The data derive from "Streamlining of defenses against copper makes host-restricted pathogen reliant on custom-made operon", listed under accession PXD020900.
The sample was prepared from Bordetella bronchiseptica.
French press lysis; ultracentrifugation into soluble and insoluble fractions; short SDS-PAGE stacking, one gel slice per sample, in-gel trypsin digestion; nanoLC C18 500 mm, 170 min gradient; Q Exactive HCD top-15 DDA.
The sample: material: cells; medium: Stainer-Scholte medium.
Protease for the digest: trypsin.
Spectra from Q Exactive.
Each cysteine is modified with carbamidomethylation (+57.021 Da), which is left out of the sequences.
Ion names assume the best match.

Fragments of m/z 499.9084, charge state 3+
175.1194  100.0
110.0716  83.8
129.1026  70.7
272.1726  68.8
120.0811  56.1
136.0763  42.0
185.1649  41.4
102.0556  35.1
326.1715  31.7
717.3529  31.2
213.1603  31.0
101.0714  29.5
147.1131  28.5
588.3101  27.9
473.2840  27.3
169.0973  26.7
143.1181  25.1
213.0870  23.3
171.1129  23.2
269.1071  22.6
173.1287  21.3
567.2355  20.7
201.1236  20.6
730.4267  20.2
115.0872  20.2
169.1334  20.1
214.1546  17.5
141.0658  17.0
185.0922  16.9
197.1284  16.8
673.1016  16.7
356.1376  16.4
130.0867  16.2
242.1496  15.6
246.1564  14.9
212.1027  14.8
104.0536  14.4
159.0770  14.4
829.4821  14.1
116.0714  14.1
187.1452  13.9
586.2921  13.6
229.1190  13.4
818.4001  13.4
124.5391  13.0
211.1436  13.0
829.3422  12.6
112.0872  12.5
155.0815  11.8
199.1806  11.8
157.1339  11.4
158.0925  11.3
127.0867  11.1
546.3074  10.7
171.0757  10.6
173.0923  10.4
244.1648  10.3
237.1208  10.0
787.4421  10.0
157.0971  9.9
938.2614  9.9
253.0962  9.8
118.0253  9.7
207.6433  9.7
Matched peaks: {"175.1194": "y1", "246.1564": "y2", "473.2840": "y4", "588.3101": "y5", "717.3529": "y6", "818.4001": "y7", "269.1071": "b2", "356.1376": "b3", "567.2355": "b5", "158.0925": "y1-NH3", "102.0556": "immonium E", "104.0536": "immonium M", "110.0716": "immonium H", "112.0872": "immonium R-NH3"}
First choice: MHSPNLTEDNIAR - 0.99
Molecular formula: C61H100N20O22S
Monoisotopic mass: 1496.7042 Da
Mass error: -0.5 ppm
Explained intensity: 30%
Source protein: site-specific DNA-methyltransferase (adenine-specific) (BB0912, A0A0H3LJK0)
Species: Bordetella bronchiseptica
Measured neutral mass: 1496.703 Da